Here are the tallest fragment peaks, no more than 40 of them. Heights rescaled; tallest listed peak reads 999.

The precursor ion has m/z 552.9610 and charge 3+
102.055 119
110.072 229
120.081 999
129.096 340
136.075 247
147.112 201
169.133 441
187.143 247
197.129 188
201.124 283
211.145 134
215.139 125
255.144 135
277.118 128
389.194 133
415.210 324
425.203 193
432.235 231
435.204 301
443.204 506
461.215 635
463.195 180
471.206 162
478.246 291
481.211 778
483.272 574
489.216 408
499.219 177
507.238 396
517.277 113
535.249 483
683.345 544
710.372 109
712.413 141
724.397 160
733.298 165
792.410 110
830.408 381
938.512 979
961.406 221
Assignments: 483.272 is y4 | 683.345 is y6 +EA | 830.408 is y7 +F | 215.139 is b2 +TL | 255.144 is y2-NH3 | 197.129 is b2-H2O | 710.372 is b7-H2O | 187.143 is a2 | 102.055 is immonium E | 120.081 is immonium F
Top candidate: TLEELAAVFEAPNPR (strong)
Formula: C74H117N19O24
Monoisotopic mass: 1655.8519 Da
Precursor mass error: +5.6 ppm
Cleavages seen: 4 of 14
Observed mass: 1655.861 Da
Order taken from the database: T1-L2, E3-V8, E10-A11, P12-R15

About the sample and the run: Proteins were cut into peptides with trypsin.